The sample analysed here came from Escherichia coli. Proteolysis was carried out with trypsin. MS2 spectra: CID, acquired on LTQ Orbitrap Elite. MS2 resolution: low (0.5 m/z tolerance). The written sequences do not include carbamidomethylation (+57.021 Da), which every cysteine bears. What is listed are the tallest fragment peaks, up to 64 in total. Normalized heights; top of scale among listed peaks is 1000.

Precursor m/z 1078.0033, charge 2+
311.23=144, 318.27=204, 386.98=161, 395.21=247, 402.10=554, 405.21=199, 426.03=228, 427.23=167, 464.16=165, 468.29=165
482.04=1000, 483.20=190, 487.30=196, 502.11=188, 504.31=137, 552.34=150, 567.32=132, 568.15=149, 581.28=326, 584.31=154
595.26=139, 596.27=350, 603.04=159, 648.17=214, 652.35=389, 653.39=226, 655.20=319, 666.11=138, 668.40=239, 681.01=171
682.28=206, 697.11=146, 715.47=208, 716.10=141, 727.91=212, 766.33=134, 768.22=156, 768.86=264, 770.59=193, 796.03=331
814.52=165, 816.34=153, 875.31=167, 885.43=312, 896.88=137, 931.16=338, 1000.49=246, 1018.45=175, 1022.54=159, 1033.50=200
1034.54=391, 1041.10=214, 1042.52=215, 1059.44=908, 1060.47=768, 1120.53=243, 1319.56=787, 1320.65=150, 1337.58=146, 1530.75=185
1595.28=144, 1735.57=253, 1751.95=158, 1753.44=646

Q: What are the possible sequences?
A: SM[Oxidation]AVVGCDPSIM[Oxidation]GYGPVPASK
P(correct): 99%

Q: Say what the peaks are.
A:
b4-H2O 386.98
y4 402.10
b4 405.21
b5 504.31
y11++ 568.15
y6-NH3 581.28
y7 655.20
y9 875.31
y10 1022.54
y20++ 1034.54
y13 1319.56
y13 iso1 1320.65
b13 1337.58
b17-H2O 1735.57
b17 1753.44

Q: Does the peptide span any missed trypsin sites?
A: Count: 0.

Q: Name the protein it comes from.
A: 3-ketoacyl-CoA thiolase (fadA, Q8X8J4), residues 269 to 289.

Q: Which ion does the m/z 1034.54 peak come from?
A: The ion observed at m/z 1034.54 is y20++. It represents the last 20 residues (MAVVGCDPSIMGYGPVPASK), charge 2+.